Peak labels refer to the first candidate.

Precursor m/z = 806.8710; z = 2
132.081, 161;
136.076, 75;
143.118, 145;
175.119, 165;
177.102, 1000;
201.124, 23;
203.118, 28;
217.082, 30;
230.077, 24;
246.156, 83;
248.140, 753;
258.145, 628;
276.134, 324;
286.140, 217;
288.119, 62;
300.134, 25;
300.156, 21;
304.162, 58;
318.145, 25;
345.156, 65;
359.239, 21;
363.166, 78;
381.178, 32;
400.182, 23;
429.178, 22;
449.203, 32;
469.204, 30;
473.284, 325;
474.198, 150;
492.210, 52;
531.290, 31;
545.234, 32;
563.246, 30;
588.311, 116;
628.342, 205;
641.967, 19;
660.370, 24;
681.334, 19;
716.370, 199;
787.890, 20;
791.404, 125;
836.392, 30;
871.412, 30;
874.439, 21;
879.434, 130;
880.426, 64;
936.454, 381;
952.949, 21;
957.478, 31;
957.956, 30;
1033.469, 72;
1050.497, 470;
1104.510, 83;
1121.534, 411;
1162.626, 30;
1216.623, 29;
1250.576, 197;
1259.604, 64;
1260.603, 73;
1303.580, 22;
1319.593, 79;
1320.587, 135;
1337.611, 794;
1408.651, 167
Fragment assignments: a1 (177.102), y12 (1337.611), a2 (248.140), y9 (1050.497), y10 (1121.534), y8 (936.454), y4 (473.284), b2 (276.134), y6 (716.370), y11 (1250.576), y13 (1408.651), y1 (175.119), b4-18 (474.198), y12-17 (1320.587), y7 (879.434), y5 (588.311), y10-17 (1104.510), y2 (246.156), y12-18 (1319.593), b3 (363.166), immonium Y (136.076), y9-17 (1033.469), b3-18 (345.156), internal-ASE (288.119), b4 (492.210), b5-18 (545.234), b5 (563.246), internal-SE (217.082), internal-DN (230.077), y3 (359.239)
Candidates:
- (+57.02)-FASEANGYQDNIAR: likely

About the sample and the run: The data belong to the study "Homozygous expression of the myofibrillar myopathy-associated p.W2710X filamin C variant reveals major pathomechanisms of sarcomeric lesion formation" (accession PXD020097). The specimen is from Mus musculus. Conditions of this sample: material: soleus muscle fiber sarcoplasm, laser-microdissected; extract: tryptic digest. Digestion enzyme: trypsin. Instrument: Q Exactive.